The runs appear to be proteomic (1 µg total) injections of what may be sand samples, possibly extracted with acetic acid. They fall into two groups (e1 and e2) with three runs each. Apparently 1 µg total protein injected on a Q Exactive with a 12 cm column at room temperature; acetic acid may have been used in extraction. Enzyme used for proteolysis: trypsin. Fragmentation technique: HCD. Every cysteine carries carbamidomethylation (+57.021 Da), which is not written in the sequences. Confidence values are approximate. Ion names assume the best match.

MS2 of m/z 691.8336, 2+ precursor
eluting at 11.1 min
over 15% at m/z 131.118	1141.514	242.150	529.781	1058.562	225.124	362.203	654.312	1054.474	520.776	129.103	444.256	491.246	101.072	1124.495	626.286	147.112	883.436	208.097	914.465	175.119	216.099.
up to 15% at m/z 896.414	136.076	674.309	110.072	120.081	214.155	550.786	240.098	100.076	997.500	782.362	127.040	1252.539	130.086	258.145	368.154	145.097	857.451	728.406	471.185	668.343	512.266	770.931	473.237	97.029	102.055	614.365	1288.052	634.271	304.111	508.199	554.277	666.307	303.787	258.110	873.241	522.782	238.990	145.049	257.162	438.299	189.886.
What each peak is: 147.112 [y1] | 362.203 [y3] | 491.246 [y4] | 654.312 [y5] | 782.362 [y6] | 896.414 [y7] | 1054.474 [y9] | 1141.514 [y10] | 242.150 [b2] | 129.103 [y1-H2O] | 130.086 [y1-NH3] | 257.162 [y2-H2O] | 258.145 [y2-NH3] | 473.237 [y4-H2O] | 1124.495 [y10-NH3] | 1252.539 [y11-NH3] | 626.286 [y11-H2O 2+] | 225.124 [b2-NH3] | 214.155 [a2] | 101.072 [Imm-Q] | 102.055 [Imm-E] | 136.076 [Imm-Y]
Likeliest peptide: LQSGTNQYESQK
Confidence: very strong
Next best: none in contention
Mass error: +3.8 ppm; Bond coverage: 8 of 11; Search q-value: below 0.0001; Precursor neutral mass: 1381.653 Da; Order not shown by the fragments: L1-Q2, G4-T5, S10-Q11